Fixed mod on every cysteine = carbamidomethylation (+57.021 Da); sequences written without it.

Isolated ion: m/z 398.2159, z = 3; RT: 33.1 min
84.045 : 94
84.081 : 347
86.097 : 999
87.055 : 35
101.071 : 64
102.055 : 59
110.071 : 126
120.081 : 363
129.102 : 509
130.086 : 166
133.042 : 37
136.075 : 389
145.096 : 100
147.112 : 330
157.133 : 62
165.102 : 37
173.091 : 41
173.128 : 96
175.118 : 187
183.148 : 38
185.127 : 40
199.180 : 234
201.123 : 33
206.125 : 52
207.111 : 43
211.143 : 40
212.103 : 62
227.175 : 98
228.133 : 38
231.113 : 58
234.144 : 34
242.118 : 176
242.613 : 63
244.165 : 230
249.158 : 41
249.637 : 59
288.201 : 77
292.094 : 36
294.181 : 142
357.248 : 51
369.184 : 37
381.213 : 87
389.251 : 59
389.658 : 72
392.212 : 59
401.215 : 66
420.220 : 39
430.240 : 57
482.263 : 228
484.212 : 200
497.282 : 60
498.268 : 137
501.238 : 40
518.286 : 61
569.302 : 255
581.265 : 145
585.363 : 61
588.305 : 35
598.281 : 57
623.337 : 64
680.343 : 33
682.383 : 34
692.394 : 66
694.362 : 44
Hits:
1) QTRDPLTSFK (99%)
Elemental formula: C52H85N15O17
Calculated mass: 1191.6248 Da
Mass error: +0.9 ppm
Share of listed intensity explained: 56%
Cleavages seen: 5 of 9
Order not shown by the fragments: Q1-D4, P5-L6
Peak identities:
m/z 86.097: imm. L/I
m/z 129.102: y1-H2O
m/z 120.081: imm. F
m/z 84.081: imm. K-NH3
m/z 147.112: y1
m/z 482.263: y4
m/z 484.212: b4-NH3
m/z 242.118: b4-H2O²⁺
m/z 130.086: y1-NH3
m/z 581.265: b5-NH3
m/z 294.181: y2
m/z 84.045: imm. Q-NH3
m/z 381.213: y3
m/z 692.394: y6
m/z 101.071: a1
m/z 242.613: b4-NH3²⁺
m/z 212.103: b2-H2O
m/z 392.212: parent-H2O³⁺
m/z 694.362: b6-NH3
m/z 211.143: internal-PL
m/z 501.238: b4
m/z 183.148: internal-PL-CO
m/z 369.184: b3-NH3

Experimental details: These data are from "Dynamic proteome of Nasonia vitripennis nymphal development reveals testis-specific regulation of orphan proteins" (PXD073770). Sample origin: Nasonia vitripennis. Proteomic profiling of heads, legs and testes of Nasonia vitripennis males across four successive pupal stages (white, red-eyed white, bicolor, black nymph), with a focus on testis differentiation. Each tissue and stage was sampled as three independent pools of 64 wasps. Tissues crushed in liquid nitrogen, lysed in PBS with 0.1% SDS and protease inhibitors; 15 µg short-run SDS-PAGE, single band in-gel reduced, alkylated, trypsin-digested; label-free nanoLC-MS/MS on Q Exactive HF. Enzymatic digestion was performed using trypsin. MS instrument: Q Exactive HF.